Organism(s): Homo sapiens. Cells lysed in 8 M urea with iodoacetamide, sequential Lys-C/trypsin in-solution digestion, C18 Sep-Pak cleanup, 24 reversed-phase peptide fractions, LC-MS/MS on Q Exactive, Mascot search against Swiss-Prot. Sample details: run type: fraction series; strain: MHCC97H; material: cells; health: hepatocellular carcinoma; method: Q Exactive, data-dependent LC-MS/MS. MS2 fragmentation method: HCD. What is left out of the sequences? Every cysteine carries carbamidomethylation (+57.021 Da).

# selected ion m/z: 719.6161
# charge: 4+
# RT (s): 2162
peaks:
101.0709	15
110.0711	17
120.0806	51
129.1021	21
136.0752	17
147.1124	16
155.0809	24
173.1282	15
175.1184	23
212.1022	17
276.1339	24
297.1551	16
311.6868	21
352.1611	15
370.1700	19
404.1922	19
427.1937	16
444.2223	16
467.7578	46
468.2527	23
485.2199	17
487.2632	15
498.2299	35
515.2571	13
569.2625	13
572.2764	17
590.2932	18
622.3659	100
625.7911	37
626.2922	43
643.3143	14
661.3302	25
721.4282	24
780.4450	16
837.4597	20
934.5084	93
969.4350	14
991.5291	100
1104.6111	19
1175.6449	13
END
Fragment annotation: 101.0709 (a(2)), 120.0806 (imm(F)), 155.0809 (internal GP), 175.1184 (y(1)), 212.1022 (internal GPG), 276.1339 (b(3)), 311.6868 (y(6)++), 370.1700 (internal PSGGA), 404.1922 (b(4)), 427.1937 (internal PSGGAG), 467.7578 (y(10)++), 487.2632 (y(11)-H2O++), 572.2764 (b(6)-H2O), 590.2932 (b(6)), 622.3659 (y(6)), 643.3143 (b(7)-H2O), 661.3302 (b(7)), 837.4597 (y(9)), 934.5084 (y(10)), 991.5291 (y(11)), 1104.6111 (y(12)), 1175.6449 (y(13))
Peptide call: AGFQSVAPSGGAGASGGAGAAAALGPGGTPGPPVR
Chance of being right: 90%
Modified residues: none; Mass error: -0.7 ppm; Protein's organism: Homo sapiens; Observed mass: 2874.435 Da; Order not fixed by the main ion series: A1-F3, S5-V6, P8-A22, G27-T29, P30-V34